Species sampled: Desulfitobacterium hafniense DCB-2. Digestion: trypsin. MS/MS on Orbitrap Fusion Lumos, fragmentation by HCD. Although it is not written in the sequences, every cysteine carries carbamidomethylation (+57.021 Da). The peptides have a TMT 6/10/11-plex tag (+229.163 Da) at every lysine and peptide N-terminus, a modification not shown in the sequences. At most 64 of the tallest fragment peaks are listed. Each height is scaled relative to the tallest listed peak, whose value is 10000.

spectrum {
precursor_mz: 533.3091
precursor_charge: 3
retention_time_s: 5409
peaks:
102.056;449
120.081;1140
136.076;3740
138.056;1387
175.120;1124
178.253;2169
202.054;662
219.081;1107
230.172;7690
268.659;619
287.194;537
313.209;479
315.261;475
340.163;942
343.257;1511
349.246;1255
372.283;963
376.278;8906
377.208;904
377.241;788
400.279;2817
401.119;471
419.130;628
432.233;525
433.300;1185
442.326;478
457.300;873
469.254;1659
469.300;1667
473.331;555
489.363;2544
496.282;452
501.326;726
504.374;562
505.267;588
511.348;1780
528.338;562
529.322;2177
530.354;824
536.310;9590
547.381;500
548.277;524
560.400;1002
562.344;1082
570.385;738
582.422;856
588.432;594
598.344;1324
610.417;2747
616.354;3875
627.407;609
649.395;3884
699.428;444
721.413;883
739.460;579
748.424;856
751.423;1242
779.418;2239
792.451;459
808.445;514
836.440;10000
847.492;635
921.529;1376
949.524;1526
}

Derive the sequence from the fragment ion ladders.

The precursor is at m/z 533.3091, its charge is 3+, and its neutral mass is 1596.905 Da.

y ladder from the C-terminus, baseline water + proton = 19.018:
y1 376.278: +357.260 = K(+229.16)
y2 536.310: +160.032 = C(+57.02)
y3 649.395: +113.085 = L/I
Taking the last y ion from MH+ leaves 948.52 = an open gap

b-ion ladder, read starting at the N-terminus, from a single proton (1.007):
b1 287.194: +286.187 = G with the terminal +229.16
b2 400.279: +113.085 = L/I
b3 529.322: +129.043 = E
b4 616.354: +87.032 = S
b5 779.418: +163.064 = Y
b6 836.440: +57.022 = G
b7 949.524: +113.084 = L/I
MH+ minus water minus the last b ion: 630.38 = an open gap

Peptide: GLESYGIICK | calculated mass: 1596.895 Da. The masses do not tell L from I, so that choice is not read from the ladders.

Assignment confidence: firm
Assigned peaks:
m/z 376.278: y1 +K
m/z 536.310: y2 +C
m/z 268.659: y2(2+)
m/z 649.395: y3 +I
m/z 287.194: b1 +G
m/z 400.279: b2 +L
m/z 529.322: b3 +E
m/z 616.354: b4 +S
m/z 779.418: b5 +Y
m/z 836.440: b6 +G
m/z 949.524: b7 +I
m/z 598.344: b4-18
m/z 372.283: a2
m/z 501.326: a3
m/z 751.423: a5
m/z 808.445: a6
m/z 921.529: a7
m/z 102.056: imm. E
m/z 136.076: imm. Y
m/z 230.172: tag ion